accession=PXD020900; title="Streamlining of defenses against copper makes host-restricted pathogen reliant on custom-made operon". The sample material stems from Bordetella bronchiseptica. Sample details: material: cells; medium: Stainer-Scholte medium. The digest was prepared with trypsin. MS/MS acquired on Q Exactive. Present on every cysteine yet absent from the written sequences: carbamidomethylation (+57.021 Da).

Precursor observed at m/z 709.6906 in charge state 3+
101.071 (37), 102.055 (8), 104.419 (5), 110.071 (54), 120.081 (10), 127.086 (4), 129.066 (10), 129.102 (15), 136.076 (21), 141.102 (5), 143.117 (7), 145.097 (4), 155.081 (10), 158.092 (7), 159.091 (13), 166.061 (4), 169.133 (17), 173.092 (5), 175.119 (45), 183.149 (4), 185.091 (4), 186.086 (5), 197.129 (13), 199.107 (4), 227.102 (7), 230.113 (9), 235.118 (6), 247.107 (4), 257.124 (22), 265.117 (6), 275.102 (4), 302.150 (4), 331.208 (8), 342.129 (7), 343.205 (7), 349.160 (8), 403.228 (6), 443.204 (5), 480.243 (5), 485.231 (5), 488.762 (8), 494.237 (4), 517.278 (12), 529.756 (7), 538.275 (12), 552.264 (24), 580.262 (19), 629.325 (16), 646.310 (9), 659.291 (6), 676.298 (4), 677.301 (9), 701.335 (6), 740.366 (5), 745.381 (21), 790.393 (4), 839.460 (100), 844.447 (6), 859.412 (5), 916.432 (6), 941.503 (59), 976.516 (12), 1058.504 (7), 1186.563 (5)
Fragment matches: 175.119 [y1 +R], 331.208 [y3 +GV], 517.278 [y5 +GE], 646.310 [y6 +E], 745.381 [y7 +V], 844.447 [y8 +V], 941.503 [y9 +P], 155.081 [b2 +PG], 302.150 [b3 +F], 538.275 [b5 +VH], 701.335 [b6 +Y], 859.412 [b8 +GT], 494.237 [b9^2+ +Q], 1058.504 [b10 +A], 529.756 [b10^2+], 1186.563 [b11 +Q], 158.092 [y1-17], 485.231 [b9-18^2+], 127.086 [a2], 169.133 [internal PV-28], 197.129 [internal PV], 230.113 [internal TQ], 101.071 [immonium Q], 102.055 [immonium E], 110.071 [immonium H], 120.081 [immonium F], 136.076 [immonium Y]
Proposed sequence: PGFVHYGTQAQPVVEGEGVR (99%)
Modifications: none
Formula: C95H143N27O29
Mass error: -2.1 ppm
Backbone bonds with an ion: 14 of 19
Source protein: Pirin family protein (L490_2766, A0ABR4RJF6)
Protein's organism: Bordetella bronchiseptica
Termini: one end was not made by the enzyme
Stretches of unproven order: P1-G2, V4-H5, G7-T8, G16-E17, G18-V19